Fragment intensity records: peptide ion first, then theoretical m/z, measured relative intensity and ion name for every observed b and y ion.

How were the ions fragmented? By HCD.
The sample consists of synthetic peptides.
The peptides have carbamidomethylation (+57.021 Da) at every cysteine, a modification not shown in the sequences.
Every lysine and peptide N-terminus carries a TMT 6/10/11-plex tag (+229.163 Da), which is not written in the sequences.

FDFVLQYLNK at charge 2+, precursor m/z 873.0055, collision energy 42
376.276 : 0.23 [y1]
377.239 : 0.15 [b1]
490.319 : 0.26 [y2]
492.266 : 1.00 [b2]
603.403 : 0.17 [y3]
639.334 : 0.56 [b3]
738.402 : 0.45 [b4]
766.466 : 0.16 [y4]
851.486 : 0.23 [b5]
894.525 : 0.07 [y5]
979.545 : 0.18 [b6]
1007.609 : 0.07 [y6]
1106.677 : 0.02 [y7]
1142.608 : 0.05 [b7]
1253.745 : 0.02 [y8]
1255.692 : 0.02 [b8]

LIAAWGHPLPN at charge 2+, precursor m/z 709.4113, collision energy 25
230.114 : 0.35 [y2]
343.198 : 0.02 [y3]
343.254 : 0.03 [b1]
440.250 : 0.17 [y4]
456.338 : 0.02 [b2]
489.790 : 0.30 [b7 2+]
527.375 : 0.02 [b3]
538.316 : 0.13 [b8 2+]
577.309 : 0.01 [y5]
594.858 : 1.00 [b9 2+]
598.413 : 0.04 [b4]
643.385 : 0.02 [b10 2+]
784.492 : 0.03 [b5]
841.513 : 0.12 [b6]
978.572 : 0.19 [b7]
1188.709 : 0.04 [b9]

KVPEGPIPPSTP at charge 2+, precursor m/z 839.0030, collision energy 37
116.071 : 0.09 [y1]
217.118 : 0.07 [y2]
304.150 : 0.01 [y3]
401.203 : 0.22 [y4]
498.256 : 1.00 [y5]
533.837 : 0.32 [b6 2+]
587.428 : 0.43 [b1]
590.379 : 0.56 [b7 2+]
638.905 : 0.04 [b8 2+]
686.497 : 0.52 [b2]
730.948 : 0.01 [b10 2+]
912.592 : 0.12 [b4]
969.613 : 0.17 [b5]
1066.666 : 0.09 [b6]
1179.750 : 0.27 [b7]

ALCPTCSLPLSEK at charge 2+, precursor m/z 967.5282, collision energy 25
301.207 : 0.37 [b1]
376.276 : 0.39 [y1]
414.291 : 0.51 [b2]
505.318 : 0.11 [y2]
574.322 : 1.00 [b3]
592.350 : 0.23 [y3]
680.871 : 0.05 [y10 2+]
760.886 : 0.10 [y11 2+]
772.422 : 0.07 [b5]
802.487 : 0.88 [y5]
817.428 : 0.04 [y12 2+]
915.571 : 0.12 [y6]
932.453 : 0.12 [b6]
1002.603 : 0.14 [y7]
1019.485 : 0.15 [b7]
1132.569 : 0.56 [b8]
1162.634 : 0.10 [y8]
1342.706 : 0.12 [b10]
1360.734 : 0.78 [y10]
1429.738 : 0.04 [b11]
1520.765 : 0.23 [y11]
1558.781 : 0.11 [b12]

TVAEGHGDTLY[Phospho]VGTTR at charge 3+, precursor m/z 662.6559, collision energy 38
175.119 : 0.27 [y1]
276.167 : 0.09 [y2]
331.218 : 0.16 [b1]
377.214 : 0.05 [y3]
412.727 : 0.31 [b6 2+]
430.286 : 0.18 [b2]
434.236 : 0.21 [y4]
441.238 : 0.24 [b7 2+]
498.751 : 0.68 [b8 2+]
501.323 : 0.28 [b3]
533.304 : 0.26 [y5]
549.275 : 0.25 [b9 2+]
605.817 : 0.10 [b10 2+]
630.366 : 0.48 [b4]
650.290 : 0.08 [y11 2+]
678.801 : 0.05 [y12 2+]
687.387 : 1.00 [b5]
727.332 : 0.12 [b11 2+]
776.334 : 0.31 [y6]
824.446 : 0.07 [b6]
889.418 : 0.18 [y7]
990.466 : 0.22 [y8]
996.495 : 0.04 [b8]
1105.493 : 0.11 [y9]
1162.514 : 0.30 [y10]

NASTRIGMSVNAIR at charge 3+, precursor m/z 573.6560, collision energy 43
175.119 : 1.00 [y1]
288.203 : 0.06 [y2]
344.213 : 0.18 [b1]
380.219 : 0.10 [b5 2+]
415.250 : 0.21 [b2]
465.272 : 0.04 [b7 2+]
473.283 : 0.11 [y4]
502.282 : 0.23 [b3]
530.792 : 0.05 [b8 2+]
558.819 : 0.02 [y10 2+]
572.352 : 0.09 [y5]
574.308 : 0.43 [b9 2+]
603.330 : 0.10 [b4]
609.343 : 0.03 [y11 2+]
623.842 : 0.13 [b10 2+]
659.383 : 0.20 [y6]
680.864 : 0.46 [b11 2+]
688.377 : 0.05 [y13 2+]
716.382 : 0.09 [b12 2+]
759.431 : 0.03 [b5]
772.924 : 0.05 [b13 2+]
790.424 : 0.08 [y7]
847.445 : 0.30 [y8]
960.530 : 0.15 [y9]
1060.577 : 0.02 [b8]

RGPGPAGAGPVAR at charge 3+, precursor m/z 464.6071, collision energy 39
175.119 : 0.42 [y1]
193.639 : 0.06 [b1 2+]
221.642 : 0.08 [y4 2+]
222.150 : 0.05 [b2 2+]
246.156 : 0.04 [y2]
250.153 : 0.05 [y5 2+]
270.676 : 0.02 [b3 2+]
299.187 : 0.10 [b4 2+]
345.224 : 0.06 [y3]
347.714 : 0.08 [b5 2+]
383.232 : 0.06 [b6 2+]
386.271 : 0.03 [b1]
398.227 : 0.06 [y9 2+]
411.743 : 0.11 [b7 2+]
442.277 : 0.12 [y4]
443.293 : 0.04 [b2]
447.261 : 0.10 [b8 2+]
475.264 : 0.05 [y11 2+]
475.772 : 1.00 [b9 2+]
499.299 : 0.23 [y5]
503.775 : 0.02 [y12 2+]
524.298 : 0.16 [b10 2+]
570.336 : 0.11 [y6]
573.833 : 0.23 [b11 2+]
597.367 : 0.04 [b4]
609.351 : 0.10 [b12 2+]
627.357 : 0.38 [y7]
694.420 : 0.01 [b5]
698.394 : 0.26 [y8]
795.447 : 0.07 [y9]
822.478 : 0.01 [b7]
852.469 : 0.05 [y10]
949.521 : 0.04 [y11]
950.537 : 0.09 [b9]
1006.543 : 0.03 [y12]

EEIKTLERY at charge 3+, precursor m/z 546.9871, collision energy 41
182.081 : 0.13 [y1]
338.182 : 0.51 [y2]
359.213 : 0.38 [b1]
467.225 : 0.10 [y3]
479.802 : 0.98 [b4 2+]
488.255 : 1.00 [b2]
519.811 : 0.08 [y6 2+]
530.326 : 0.95 [b5 2+]
576.353 : 0.18 [y7 2+]
580.309 : 0.13 [y4]
586.868 : 0.48 [b6 2+]
601.339 : 0.37 [b3]
640.874 : 0.19 [y8 2+]
651.389 : 0.87 [b7 2+]
681.357 : 0.21 [y5]
729.440 : 0.06 [b8 2+]
1038.615 : 0.04 [y6]

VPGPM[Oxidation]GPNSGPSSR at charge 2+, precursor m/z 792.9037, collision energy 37
175.119 : 0.08 [y1]
262.151 : 0.03 [y2]
329.239 : 1.00 [b1]
426.291 : 0.03 [b2]
446.236 : 0.04 [y4]
483.313 : 0.05 [b3]
503.257 : 0.12 [y5]
551.751 : 0.09 [y11 2+]
580.262 : 0.04 [y12 2+]
590.289 : 0.05 [y6]
628.788 : 0.22 [y13 2+]
704.332 : 0.01 [y7]
727.401 : 0.01 [b5]
801.385 : 0.12 [y8]
858.406 : 0.21 [y9]
1005.442 : 0.01 [y10]
1102.495 : 0.01 [y11]
1159.516 : 0.03 [y12]
1256.569 : 0.22 [y13]

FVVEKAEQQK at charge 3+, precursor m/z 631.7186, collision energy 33
376.276 : 0.01 [y1]
377.239 : 0.02 [b1]
476.307 : 0.01 [b2]
531.342 : 0.02 [b5 2+]
566.860 : 0.01 [b6 2+]
595.369 : 0.03 [y6 2+]
632.393 : 1.00 [y3]
659.890 : 0.01 [y7 2+]
695.411 : 0.01 [b8 2+]
709.424 : 0.02 [y8 2+]
758.959 : 0.02 [y9 2+]